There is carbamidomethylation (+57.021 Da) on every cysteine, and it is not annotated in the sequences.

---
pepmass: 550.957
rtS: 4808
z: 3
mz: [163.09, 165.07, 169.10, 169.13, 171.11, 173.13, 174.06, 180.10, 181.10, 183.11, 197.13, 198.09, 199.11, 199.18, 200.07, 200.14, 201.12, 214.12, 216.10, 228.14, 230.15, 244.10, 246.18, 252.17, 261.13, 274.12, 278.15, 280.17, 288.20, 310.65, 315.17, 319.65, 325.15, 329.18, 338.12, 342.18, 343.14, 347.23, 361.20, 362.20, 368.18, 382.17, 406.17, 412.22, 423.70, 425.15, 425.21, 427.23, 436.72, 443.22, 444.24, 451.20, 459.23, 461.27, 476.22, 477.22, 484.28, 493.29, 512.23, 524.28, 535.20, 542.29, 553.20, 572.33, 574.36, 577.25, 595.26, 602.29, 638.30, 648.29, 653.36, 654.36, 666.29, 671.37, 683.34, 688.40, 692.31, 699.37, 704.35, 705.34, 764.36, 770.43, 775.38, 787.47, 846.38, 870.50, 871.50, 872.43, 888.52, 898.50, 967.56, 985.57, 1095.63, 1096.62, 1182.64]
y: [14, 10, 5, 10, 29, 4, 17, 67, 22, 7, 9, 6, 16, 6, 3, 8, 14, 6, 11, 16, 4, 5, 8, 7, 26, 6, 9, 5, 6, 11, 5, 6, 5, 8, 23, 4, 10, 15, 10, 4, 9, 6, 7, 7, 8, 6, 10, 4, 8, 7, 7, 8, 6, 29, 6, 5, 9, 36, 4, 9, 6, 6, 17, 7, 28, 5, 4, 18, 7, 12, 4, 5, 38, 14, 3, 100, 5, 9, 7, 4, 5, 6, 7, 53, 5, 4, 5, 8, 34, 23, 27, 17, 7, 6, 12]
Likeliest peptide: IM(ox)W(kyn)SGAPTVNLNTVK (confidence 90%)
Mods: oxidation on M2 and oxidation to kynurenine on W3; Chemical formula: C72H119N19O23S; Explained intensity: 65%; Cleavages seen: 11 of 14; Protein's organism: Ramazzottius varieornatus; Residues whose order the peaks leave open: I1-M2, S4-G5, V14-K15
Fragment ions:
  169.10 internal-AP
  171.11 internal-PT-CO
  173.13 internal-TV-CO
  181.10 internal-PT-H2O
  183.11 internal-TV-H2O
  197.13 b2-CH4SO
  198.09 internal-NT-H2O
  199.11 internal-PT
  200.14 internal-NL-CO
  201.12 internal-TV
  214.12 internal-VN
  216.10 internal-NT
  228.14 internal-NL
  246.18 y2
  261.13 b2
  315.17 internal-TVN
  338.12 internal-M(ox)W(kyn)
  342.18 internal-NLN
  347.23 y3
  406.17 internal-W(kyn)SGA
  412.22 internal-PTVN
  425.15 internal-M(ox)W(kyn)S
  443.22 internal-NLNT
  444.24 y4-NH3
  451.20 b3
  461.27 y4
  484.28 y9-H2O 2+
  493.29 y9 2+
  574.36 y5
  577.25 b5-H2O
  595.26 b5
  602.29 b6-CH4SO
  638.30 a6
  648.29 b6-H2O
  666.29 b6
  671.37 y6-NH3
  688.40 y6
  770.43 y7-NH3
  787.47 y7
  846.38 b8-H2O
  870.50 y8-H2O
  871.50 y8-NH3
  888.52 y8
  967.56 y9-H2O
  985.57 y9
  1095.63 y11-H2O
  1096.62 y11-NH3
  1182.64 y12-H2O

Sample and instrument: The study's record names Ramazzottius varieornatus and Hypsibius exemplaris. Sample details: material: storage cells; treatment: starved 48 h. Proteins were cut into peptides with trypsin. Run on Orbitrap Exploris 480, fragmented with HCD.